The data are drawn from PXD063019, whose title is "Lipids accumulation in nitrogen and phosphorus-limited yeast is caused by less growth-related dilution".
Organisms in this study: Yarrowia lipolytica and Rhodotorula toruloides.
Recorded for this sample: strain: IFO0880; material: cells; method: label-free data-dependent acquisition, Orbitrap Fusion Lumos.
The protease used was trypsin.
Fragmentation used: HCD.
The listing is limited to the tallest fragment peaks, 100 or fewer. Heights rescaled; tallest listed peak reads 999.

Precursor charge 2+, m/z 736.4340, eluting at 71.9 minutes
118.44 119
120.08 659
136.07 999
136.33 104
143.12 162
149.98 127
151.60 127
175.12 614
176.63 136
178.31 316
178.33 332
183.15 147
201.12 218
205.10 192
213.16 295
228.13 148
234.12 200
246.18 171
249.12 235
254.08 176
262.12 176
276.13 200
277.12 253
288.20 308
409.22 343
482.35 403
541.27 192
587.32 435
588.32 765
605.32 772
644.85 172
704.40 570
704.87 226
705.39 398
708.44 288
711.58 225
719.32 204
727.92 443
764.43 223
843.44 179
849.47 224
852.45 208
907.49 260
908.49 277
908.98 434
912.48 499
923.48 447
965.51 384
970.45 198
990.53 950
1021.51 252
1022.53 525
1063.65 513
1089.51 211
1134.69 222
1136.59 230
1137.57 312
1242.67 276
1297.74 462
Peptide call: VLLRPELLEAYR [99%]
Elemental formula: C68H114N18O18
Calculated mass: 1470.8558 Da
Intensity explained: 32%
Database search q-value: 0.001
Measured neutral mass: 1470.853 Da
Residues whose order the peaks leave open: V1-L2, L3-R4, P5-E6, L7-E9
Marked peaks: imm. Y (136.07), y8 (990.53), y1 (175.12), b9 (1063.65), b11 (1297.74), p-17^2 (727.92), b4 (482.35), y3 (409.22), b2 (213.16), b6 (708.44), y10-17 (1242.67), y6 (764.43), b10 (1134.69)